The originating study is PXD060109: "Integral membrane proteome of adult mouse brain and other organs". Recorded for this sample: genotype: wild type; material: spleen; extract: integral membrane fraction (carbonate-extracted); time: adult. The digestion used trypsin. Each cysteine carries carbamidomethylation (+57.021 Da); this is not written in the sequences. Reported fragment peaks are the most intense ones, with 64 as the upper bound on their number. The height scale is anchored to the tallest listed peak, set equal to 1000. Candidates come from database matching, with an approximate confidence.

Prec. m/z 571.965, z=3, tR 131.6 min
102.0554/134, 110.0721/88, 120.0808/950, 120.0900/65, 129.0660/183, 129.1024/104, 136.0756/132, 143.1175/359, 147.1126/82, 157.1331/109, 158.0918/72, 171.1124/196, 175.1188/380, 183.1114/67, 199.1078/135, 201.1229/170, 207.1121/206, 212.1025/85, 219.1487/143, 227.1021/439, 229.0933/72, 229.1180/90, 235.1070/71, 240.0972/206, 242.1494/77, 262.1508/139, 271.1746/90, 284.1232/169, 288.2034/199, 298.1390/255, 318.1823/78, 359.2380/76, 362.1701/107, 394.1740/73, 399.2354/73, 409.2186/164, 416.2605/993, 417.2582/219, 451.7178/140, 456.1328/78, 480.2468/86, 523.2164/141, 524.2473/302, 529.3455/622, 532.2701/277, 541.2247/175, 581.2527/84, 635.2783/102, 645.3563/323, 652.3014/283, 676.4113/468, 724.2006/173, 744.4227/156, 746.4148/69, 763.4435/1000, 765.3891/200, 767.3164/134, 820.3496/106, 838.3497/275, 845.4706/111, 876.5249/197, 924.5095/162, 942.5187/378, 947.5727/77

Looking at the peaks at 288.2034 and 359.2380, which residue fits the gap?
The gap amounts to 71.0346; the matching residue is alanine (A) at residue mass 71.0371.

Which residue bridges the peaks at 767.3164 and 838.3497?
The gap comes to 71.0333. The residue that fits is alanine (A), residue mass 71.0371.

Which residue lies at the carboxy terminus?
Arginine, R.

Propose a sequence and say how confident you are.
EQGPEPEAISFLGALR, 99%

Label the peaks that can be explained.
102.06 [a1] | 120.08 [imm F] | 129.07 [GA internal] | 143.12 [LG-CO internal] | 158.09 [y1-NH3] | 171.11 [LG internal] | 175.12 [y1] | 183.11 [IS-H2O internal] | 199.11 [PE-CO internal] | 201.12 [IS internal] | 207.11 [SF-CO internal] | 227.10 [PE internal] | 235.11 [SF internal] | 240.10 [b2-H2O] | 242.15 [LGA internal] | 271.17 [y2-NH3] | 284.12 [GPE internal] | 288.20 [y2] | 298.14 [PEA internal] | 318.18 [FLG internal] | 359.24 [y3] | 394.17 [b4-H2O] | 399.24 [y4-NH3] | 416.26 [y4] | 523.22 [b5-H2O] | 529.35 [y5] | 541.22 [b5] | 676.41 [y6] | 746.41 [y7-NH3] | 763.44 [y7] | 767.32 [b7] | 820.35 [b8-H2O] | 838.35 [b8] | 876.52 [y8] | 947.57 [y9]